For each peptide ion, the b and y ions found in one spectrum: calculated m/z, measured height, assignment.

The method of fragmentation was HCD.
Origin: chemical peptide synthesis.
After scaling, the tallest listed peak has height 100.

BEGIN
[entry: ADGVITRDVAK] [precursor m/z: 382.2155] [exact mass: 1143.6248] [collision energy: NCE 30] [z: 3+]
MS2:
147.113, 100 "y1"
159.113, 2 "y3^2+"
187.071, 32 "b2"
218.150, 30 "y2"
244.093, 7 "b3"
317.218, 17 "y3"
345.201, 7 "y6^2+"
401.743, 44 "y7^2+"
451.277, 11 "y8^2+"
479.788, 45 "y9^2+"
537.301, 29 "y10^2+"
588.346, 5 "y5"
689.394, 43 "y6"
802.478, 56 "y7"
927.489, 11 "b9"
END

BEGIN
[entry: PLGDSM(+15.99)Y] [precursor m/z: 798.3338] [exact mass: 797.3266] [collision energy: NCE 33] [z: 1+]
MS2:
182.081, 4 "y1"
211.144, 37 "b2"
268.166, 34 "b3"
329.117, 32 "y2"
383.193, 100 "b4"
416.149, 19 "y3"
470.225, 33 "b5"
531.176, 5 "y4"
588.197, 11 "y5"
617.260, 9 "b6"
701.281, 12 "y6"
END

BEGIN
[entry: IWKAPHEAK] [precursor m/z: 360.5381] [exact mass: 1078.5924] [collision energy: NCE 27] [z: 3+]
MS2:
147.113, 18 "y1"
218.150, 25 "y2"
242.629, 2 "y4^2+"
291.156, 21 "y5^2+"
300.171, 9 "b2"
326.674, 6 "y6^2+"
347.193, 13 "y3"
367.211, 1 "b6^2+"
390.722, 49 "y7^2+"
467.251, 2 "b8^2+"
483.761, 48 "y8^2+"
484.251, 60 "y4"
581.304, 100 "y5"
652.341, 100 "y6"
780.436, 28 "y7"
END

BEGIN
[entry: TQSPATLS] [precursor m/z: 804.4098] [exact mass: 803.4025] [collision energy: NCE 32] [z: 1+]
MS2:
230.114, 41 "b2"
317.146, 32 "b3"
320.182, 15 "y3"
488.271, 100 "y5"
575.304, 30 "y6"
586.283, 9 "b6"
699.367, 16 "b7"
END

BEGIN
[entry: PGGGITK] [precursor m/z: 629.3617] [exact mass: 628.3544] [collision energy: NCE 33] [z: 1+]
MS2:
147.113, 20 "y1"
155.081, 5 "b2"
212.103, 14 "b3"
248.160, 27 "y2"
269.124, 100 "b4"
361.245, 7 "y3"
382.208, 76 "b5"
418.266, 13 "y4"
475.287, 19 "y5"
483.256, 26 "b6"
532.309, 34 "y6"
END

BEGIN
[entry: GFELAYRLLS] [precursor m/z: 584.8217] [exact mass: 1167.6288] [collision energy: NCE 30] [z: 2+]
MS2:
106.050, 9 "y1"
205.097, 73 "b2"
219.134, 9 "y2"
334.140, 48 "b3"
419.216, 21 "b7^2+"
447.224, 10 "b4"
475.758, 5 "b8^2+"
488.319, 14 "y4"
518.261, 4 "b5"
651.382, 59 "y5"
722.420, 100 "y6"
835.504, 73 "y7"
837.425, 19 "b7"
950.509, 35 "b8"
964.546, 34 "y8"
1063.594, 7 "b9"
END

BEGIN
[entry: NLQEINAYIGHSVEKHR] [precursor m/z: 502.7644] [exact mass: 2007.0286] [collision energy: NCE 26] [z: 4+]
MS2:
175.119, 10 "y1"
228.134, 30 "b2"
285.161, 1 "y4^2+"
312.178, 7 "y2"
354.865, 10 "y9^3+"
356.193, 13 "b3"
409.219, 10 "y10^3+"
432.898, 9 "y11^3+"
440.273, 3 "y3"
446.741, 14 "y7^2+"
470.913, 12 "y12^3+"
475.252, 75 "y8^2+"
485.235, 22 "b4"
508.607, 10 "y13^3+"
531.794, 100 "y9^2+"
551.622, 7 "y14^3+"
569.315, 7 "y4"
594.308, 26 "y15^3+"
598.320, 9 "b5"
613.325, 84 "y10^2+"
632.003, 4 "y16^3+"
648.844, 59 "y11^2+"
705.865, 72 "y12^2+"
712.362, 13 "b6"
755.416, 14 "y6"
762.408, 30 "y13^2+"
783.400, 13 "b7"
826.929, 9 "y14^2+"
949.496, 6 "y8"
END

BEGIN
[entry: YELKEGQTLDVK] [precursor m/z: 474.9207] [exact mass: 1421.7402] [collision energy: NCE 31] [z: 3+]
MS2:
147.113, 37 "y1"
246.181, 100 "y2"
293.113, 41 "b2"
361.208, 15 "y3"
406.197, 3 "b3"
474.292, 12 "y4"
509.282, 28 "y9^2+"
565.824, 31 "y10^2+"
575.340, 17 "y5"
630.346, 13 "y11^2+"
663.335, 2 "b5"
703.398, 2 "y6"
720.356, 1 "b6"
760.420, 18 "y7"
848.415, 2 "b7"
889.463, 33 "y8"
949.463, 2 "b8"
1017.557, 4 "y9"
END

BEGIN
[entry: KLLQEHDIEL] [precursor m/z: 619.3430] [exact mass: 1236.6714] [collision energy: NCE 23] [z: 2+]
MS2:
132.102, 1 "y1"
242.186, 2 "b2"
261.145, 7 "y2"
355.270, 2 "b3"
374.229, 2 "y3"
432.732, 18 "b7^2+"
483.329, 1 "b4"
489.274, 25 "b8^2+"
553.796, 100 "b9^2+"
612.372, 2 "b5"
626.314, 3 "y5"
749.430, 4 "b6"
755.357, 2 "y6"
864.457, 9 "b7"
883.416, 2 "y7"
977.541, 17 "b8"
996.500, 5 "y8"
1106.584, 2 "b9"
1109.584, 4 "y9"
END